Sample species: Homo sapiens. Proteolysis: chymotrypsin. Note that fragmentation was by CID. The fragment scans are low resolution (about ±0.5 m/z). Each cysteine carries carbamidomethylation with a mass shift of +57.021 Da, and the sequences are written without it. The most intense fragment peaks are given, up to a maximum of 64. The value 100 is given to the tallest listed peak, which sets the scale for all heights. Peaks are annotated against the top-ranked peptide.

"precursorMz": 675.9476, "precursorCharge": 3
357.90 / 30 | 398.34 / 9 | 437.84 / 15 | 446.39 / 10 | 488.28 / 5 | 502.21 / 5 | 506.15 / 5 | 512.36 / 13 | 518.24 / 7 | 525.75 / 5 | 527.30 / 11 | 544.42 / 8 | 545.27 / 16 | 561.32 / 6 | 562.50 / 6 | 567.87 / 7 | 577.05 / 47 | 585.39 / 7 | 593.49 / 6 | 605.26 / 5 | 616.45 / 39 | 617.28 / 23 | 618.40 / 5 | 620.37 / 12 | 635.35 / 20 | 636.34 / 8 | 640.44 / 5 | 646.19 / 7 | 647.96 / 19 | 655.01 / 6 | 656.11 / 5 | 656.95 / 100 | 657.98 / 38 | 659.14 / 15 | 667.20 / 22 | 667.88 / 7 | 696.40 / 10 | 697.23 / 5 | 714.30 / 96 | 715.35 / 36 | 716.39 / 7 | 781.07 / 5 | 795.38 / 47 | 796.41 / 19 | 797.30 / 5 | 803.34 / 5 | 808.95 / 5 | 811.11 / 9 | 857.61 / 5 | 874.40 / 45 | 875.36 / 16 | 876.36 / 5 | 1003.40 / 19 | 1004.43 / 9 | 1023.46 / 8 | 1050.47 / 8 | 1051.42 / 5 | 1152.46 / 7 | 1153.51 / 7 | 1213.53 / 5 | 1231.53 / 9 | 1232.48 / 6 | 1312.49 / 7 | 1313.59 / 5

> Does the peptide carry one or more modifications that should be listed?
No, none.

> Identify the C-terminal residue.
Residue: tyrosine (Y).

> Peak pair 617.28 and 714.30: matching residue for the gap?
A gap of 97.02 fits proline (P), residue mass 97.05.

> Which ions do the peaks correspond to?
357.90: y6^2
398.34: b6^2
437.84: y7^2 or b7-18^2
488.28: b4
512.36: b8^2
577.05: b9^2
616.45: y10^2
617.28: y5
635.35: b5
636.34: b5 isotope
647.96: b10-18^2
656.95: b10^2
696.40: y11^2 or b11-18^2
714.30: y6
715.35: y6 isotope
795.38: b6
796.41: b6 isotope
811.11: b13^2
874.40: y7
1003.40: y8
1004.43: y8 isotope
1023.46: b8
1152.46: b9
1213.53: y10-18
1231.53: y10
1232.48: y10 isotope
1312.49: b10
1313.59: b10 isotope

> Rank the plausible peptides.
  RTETFCPMECPPNSHY 0.99

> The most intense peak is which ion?
The ion b10^2 accounts for m/z 656.95: the first 10 residues (RTETFCPMEC), charge 2+.

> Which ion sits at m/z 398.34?
The ion b6^2 gives the peak at m/z 398.34; it corresponds to the first 6 residues (RTETFC), charge 2+.